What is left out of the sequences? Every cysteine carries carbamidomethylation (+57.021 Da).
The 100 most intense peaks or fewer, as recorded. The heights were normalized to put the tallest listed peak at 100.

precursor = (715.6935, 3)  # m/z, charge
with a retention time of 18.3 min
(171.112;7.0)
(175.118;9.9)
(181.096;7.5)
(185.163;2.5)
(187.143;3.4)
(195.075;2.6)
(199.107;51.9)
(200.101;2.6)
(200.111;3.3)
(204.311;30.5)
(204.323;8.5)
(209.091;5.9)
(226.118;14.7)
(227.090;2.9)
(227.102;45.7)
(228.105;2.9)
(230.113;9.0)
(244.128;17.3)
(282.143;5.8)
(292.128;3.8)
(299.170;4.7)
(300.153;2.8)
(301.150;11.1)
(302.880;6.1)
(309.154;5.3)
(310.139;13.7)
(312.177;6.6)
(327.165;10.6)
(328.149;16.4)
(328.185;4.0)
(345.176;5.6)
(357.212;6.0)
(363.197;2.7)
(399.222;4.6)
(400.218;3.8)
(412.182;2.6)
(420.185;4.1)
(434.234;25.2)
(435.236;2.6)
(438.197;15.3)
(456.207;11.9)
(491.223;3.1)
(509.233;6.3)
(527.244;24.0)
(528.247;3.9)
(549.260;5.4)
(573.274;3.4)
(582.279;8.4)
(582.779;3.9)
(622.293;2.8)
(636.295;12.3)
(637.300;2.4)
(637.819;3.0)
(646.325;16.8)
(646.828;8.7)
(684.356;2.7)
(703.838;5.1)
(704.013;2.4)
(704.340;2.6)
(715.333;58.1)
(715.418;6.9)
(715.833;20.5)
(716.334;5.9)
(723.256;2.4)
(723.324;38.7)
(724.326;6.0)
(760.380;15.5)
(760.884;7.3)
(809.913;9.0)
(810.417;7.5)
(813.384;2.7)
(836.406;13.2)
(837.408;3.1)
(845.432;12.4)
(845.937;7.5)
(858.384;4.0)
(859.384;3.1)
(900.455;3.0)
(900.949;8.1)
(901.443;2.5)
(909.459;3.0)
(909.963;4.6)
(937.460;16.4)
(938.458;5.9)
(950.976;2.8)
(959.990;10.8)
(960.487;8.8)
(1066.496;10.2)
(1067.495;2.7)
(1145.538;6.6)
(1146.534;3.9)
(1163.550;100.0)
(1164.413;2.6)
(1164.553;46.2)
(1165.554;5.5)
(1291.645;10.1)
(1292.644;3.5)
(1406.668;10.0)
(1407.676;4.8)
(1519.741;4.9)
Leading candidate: [Delta:H(2)C(2)]-EATQAVLDKPETLSSDASTR - probable
Precursor mass error: -0.5 ppm | Intensity explained: 76% | Organism: Mus musculus | Observed mass: 2144.059 Da | Order taken from the database: E1-A2, S18-T19
Peak identities: y1 = 175.118; y3 = 363.197; y4 = 434.234; y5 = 549.260; y6 = 636.295; y7 = 723.324; y8 = 836.406; y9 = 937.460; y10 = 1066.496; y11 = 1163.550; y11^2 = 582.279; y12 = 1291.645; y12^2 = 646.325; y13 = 1406.668; y13^2 = 703.838; y14 = 1519.741; y14^2 = 760.380; y15^2 = 809.913; y16^2 = 845.432; y17^2 = 909.459; y18^2 = 959.990; b2 = 227.102; b3 = 328.149; b4 = 456.207; b5 = 527.244; y11-H2O = 1145.538; y11-H2O^2 = 573.274; y17-H2O^2 = 900.455; y17-NH3^2 = 900.949; y18-H2O^2 = 950.976; b2-H2O = 209.091; b3-H2O = 310.139; b4-H2O = 438.197; b5-H2O = 509.233; a2 = 199.107; a3 = 300.153; internal AV = 171.112; internal QA = 200.101; internal TQ = 230.113; internal DK = 244.128; internal QAV = 299.170; internal ATQ = 301.150; internal VLD = 328.185; internal LDK = 357.212; internal AVLD = 399.222; internal TQAV = 400.218; a2 13C = 200.111; b2 13C = 228.105; y4 13C = 435.236; b5 13C = 528.247; y11^2 13C = 582.779; y6 13C = 637.300; y12^2 13C = 646.828; y13^2 13C = 704.340; y7 13C = 724.326; y14^2 13C = 760.884; y15^2 13C = 810.417; y8 13C = 837.408; y16^2 13C = 845.937; y17-NH3^2 13C = 901.443; y17^2 13C = 909.963; y9 13C = 938.458; y18^2 13C = 960.487; y10 13C = 1067.495; y11-H2O 13C = 1146.534; y11 13C = 1164.553; y11 13C2 = 1165.554; y12 13C = 1292.644; y13 13C = 1407.676

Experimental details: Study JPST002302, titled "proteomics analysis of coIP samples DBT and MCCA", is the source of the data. The sample is from Mus musculus. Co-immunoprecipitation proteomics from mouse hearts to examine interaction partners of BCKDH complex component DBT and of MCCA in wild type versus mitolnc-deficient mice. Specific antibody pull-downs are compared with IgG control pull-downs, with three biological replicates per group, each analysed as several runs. Sample details: genotype: wild type; treatment: anti-DBT antibody pull-down. The digesting enzyme was trypsin. Tandem mass spectra were obtained on Q Exactive by means of HCD fragmentation.